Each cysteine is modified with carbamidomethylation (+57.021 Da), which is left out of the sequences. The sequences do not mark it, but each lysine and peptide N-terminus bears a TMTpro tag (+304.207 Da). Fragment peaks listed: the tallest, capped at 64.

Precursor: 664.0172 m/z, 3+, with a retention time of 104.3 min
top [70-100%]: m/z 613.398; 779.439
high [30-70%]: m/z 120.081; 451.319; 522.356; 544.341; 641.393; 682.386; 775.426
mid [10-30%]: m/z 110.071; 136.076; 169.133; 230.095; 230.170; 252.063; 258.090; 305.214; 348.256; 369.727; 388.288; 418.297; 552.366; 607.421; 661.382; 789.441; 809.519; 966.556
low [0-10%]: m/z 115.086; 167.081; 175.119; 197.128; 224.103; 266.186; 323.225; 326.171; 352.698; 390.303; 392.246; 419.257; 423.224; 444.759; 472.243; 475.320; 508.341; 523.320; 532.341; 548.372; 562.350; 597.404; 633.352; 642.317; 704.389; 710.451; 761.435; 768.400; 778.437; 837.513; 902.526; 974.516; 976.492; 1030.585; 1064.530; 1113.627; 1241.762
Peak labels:
451.319 y1+
522.356 y2+
682.386 y3+
779.439 y4+
418.297 b1+
475.320 b2+
642.317 b3+
1064.530 b7+
544.341 b3-H3PO4+
641.393 b4-H3PO4+
837.513 b6-H3PO4+
966.556 b7-H3PO4+
1113.627 b8-H3PO4+
390.303 a1+
169.133 int(PV-CO)
197.128 int(PV)
230.095 int(PC-CO)
258.090 int(PC)
326.171 int(PVE)
423.224 int(PPVE)
120.081 F immonium
305.214 cleaved tag
ID: LGS[Phospho]PPVEFPCAK
Match probability: 0.99
Calculated mass: 1989.0292 Da
Species: Rattus norvegicus

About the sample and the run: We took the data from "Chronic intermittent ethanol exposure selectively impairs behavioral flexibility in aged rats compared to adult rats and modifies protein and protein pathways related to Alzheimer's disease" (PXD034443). The sample material stems from Rattus norvegicus. Sample conditions: material: hippocampus; time: aged (70 weeks old at start); extract: phosphopeptide enrichment; tmt mix: ethanol gavage and water gavage rats; fraction: 4. The peptides result from digestion with trypsin. Data acquired on Q Exactive HF.